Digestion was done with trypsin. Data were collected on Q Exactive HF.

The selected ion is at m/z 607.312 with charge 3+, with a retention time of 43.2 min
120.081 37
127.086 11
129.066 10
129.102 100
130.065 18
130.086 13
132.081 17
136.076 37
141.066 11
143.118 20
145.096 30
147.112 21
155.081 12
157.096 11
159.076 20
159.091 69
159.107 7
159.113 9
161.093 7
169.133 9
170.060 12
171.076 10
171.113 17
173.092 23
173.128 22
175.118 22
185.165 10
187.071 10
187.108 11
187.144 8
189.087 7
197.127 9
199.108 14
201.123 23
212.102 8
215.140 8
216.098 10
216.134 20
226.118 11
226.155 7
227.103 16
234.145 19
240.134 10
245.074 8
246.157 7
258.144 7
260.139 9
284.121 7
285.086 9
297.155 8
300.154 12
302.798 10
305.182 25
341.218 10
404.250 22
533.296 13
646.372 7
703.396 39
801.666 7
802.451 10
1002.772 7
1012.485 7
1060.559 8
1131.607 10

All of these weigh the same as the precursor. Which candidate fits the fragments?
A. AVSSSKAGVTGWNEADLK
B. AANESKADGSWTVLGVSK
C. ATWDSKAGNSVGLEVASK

C.

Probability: 0.99
Peak assignments:
y1-18: 129.102
immonium W: 159.091
y7: 703.396
a2: 145.096
y3: 305.182
b2: 173.092
y4: 404.250
y1: 147.112
y2-18: 216.134
y2: 234.145
y5: 533.296
y1-17: 130.086
b2-18: 155.081
internal-GLE: 300.154
y12: 1131.607
y11: 1060.559
y5-18^2+: 258.144
y6: 646.372